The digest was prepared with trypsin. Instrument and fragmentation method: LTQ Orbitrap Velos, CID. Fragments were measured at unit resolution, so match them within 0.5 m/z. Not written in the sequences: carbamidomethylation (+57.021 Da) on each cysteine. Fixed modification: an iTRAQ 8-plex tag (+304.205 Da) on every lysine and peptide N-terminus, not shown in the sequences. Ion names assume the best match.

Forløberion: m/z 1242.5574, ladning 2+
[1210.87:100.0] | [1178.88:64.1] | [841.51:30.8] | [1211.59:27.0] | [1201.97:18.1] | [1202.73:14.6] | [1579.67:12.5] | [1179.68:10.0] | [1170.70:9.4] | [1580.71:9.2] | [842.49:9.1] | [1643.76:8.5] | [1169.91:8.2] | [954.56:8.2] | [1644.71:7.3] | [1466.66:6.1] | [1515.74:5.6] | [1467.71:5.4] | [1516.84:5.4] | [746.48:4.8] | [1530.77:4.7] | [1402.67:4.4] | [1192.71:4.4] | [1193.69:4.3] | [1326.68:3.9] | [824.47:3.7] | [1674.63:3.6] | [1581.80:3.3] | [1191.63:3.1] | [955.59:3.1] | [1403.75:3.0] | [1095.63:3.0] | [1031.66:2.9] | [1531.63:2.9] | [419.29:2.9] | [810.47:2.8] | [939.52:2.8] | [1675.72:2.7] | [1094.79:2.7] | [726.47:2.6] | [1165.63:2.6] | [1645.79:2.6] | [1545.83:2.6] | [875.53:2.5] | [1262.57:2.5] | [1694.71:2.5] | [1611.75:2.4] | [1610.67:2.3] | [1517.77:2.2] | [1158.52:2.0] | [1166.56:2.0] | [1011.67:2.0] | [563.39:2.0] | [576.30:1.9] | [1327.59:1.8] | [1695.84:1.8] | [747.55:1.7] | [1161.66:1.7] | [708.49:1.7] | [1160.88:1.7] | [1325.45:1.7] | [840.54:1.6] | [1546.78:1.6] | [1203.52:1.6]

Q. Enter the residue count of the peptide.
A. 20 amino acid residues.

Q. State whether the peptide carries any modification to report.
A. Yes, the peptide bears oxidation on M8 and oxidation on M15.

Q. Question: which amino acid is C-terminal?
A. Arginine, written R.

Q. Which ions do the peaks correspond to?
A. y5 at 576.30, y7 +SM[+15.9949] at 810.47, y8 +E at 939.52, y10 +GV at 1095.63, y12 +AC at 1326.68, y14 +GM[+15.9949] at 1530.77, y15 +I at 1643.76, b1 +N at 419.29, b3 +GS at 563.39, b4 +Y at 726.47, b5 +D at 841.51, b6 +I at 954.56, b7 +G at 1011.67, b8 +M[+15.9949] at 1158.52, b12 at 1545.83, b4-H2O at 708.49, b5-NH3 at 824.47, b9-H2O at 1211.59, b5 iso1 at 842.49, b6 iso1 at 955.59, y12 iso1 at 1327.59, y14 iso1 at 1531.63, b12 iso1 at 1546.78, y15 iso1 at 1644.71

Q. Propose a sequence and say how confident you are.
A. NGSYDIGM[+15.9949]ACGVESM[+15.9949]SLSNR (confidence 99%)

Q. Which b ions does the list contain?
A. b1, b3, b4, b5, b6, b7, b8 and b12.

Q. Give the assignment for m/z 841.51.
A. At m/z 841.51 the ion is b5, which denotes the first 5 residues (NGSYD), charge 1+.